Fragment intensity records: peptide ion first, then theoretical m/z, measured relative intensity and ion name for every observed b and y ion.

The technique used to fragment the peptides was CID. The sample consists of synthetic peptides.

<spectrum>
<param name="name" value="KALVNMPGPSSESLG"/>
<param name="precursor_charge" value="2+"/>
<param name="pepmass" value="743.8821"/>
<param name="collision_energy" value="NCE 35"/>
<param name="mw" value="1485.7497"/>
<mz>276.155 313.223 405.198 412.292 454.755 492.230 498.271 526.335 541.787 606.308 649.824 657.375 676.315 706.366 733.336 754.428 811.449 830.389 961.430 995.534 1075.472 1082.566 1174.541 1211.609 1287.625 1298.641</mz>
<intensity>20 30 10 160 20 20 20 70 50 60 170 870 70 620 40 30 60 1000 200 70 160 50 70 130 20 60</intensity>
<ann>"y3" "b3" "y4" "b4" "b9++" "y5" "b10++" "b5" "b11++" "b12++" "b13++" "b6" "y7" "b14++" "y8" "b7" "b8" "y9" "y10" "b10" "y11" "b11" "y12" "b12" "y13" "b13"</ann>
</spectrum>

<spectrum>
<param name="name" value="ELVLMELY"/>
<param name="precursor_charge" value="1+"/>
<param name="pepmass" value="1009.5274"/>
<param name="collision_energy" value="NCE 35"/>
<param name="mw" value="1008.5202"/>
<mz>455.286 555.248 586.327 668.332 715.370 767.401 828.454</mz>
<intensity>30 20 110 50 430 20 1000</intensity>
<ann>"b4" "y4" "b5" "y5" "b6" "y6" "b7"</ann>
</spectrum>

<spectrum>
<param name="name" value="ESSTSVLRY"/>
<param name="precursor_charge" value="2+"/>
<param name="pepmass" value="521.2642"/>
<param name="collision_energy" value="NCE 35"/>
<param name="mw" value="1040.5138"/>
<mz>182.081 217.082 304.114 338.182 369.711 405.162 413.227 430.727 451.266 456.743 492.194 550.335 591.262 637.367 704.346 738.414 825.446 860.447</mz>
<intensity>230 30 10 700 230 30 210 180 1000 50 40 420 40 400 30 70 120 140</intensity>
<ann>"y1" "b2" "b3" "y2" "y6++" "b4" "y7++" "b8++" "y3" "y8++" "b5" "y4" "b6" "y5" "b7" "y6" "y7" "b8"</ann>
</spectrum>

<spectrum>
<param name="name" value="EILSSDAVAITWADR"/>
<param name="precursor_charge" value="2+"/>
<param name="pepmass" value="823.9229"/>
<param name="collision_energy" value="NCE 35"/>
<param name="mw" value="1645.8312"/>
<mz>243.134 290.146 356.218 361.183 443.250 530.282 547.262 559.285 602.801 645.309 646.318 648.310 702.859 716.346 759.402 761.394 815.415 832.431 886.452 931.500 999.536 1002.537 1100.583 1117.564 1204.596 1286.663 1291.628 1357.700 1404.712 1472.727 1517.796</mz>
<intensity>20 50 40 90 20 10 370 20 20 50 40 1000 150 110 30 460 250 770 220 240 460 150 170 140 110 40 150 60 70 30 10</intensity>
<ann>"b2" "y2" "b3" "y3" "b4" "b5" "y4" "y10++" "y11++" "b6" "y12++" "y5" "y13++" "b7" "y14++" "y6" "b8" "y7" "b9" "y8" "b10" "y9" "b11" "y10" "y11" "b12" "y12" "b13" "y13" "b14" "y14"</ann>
</spectrum>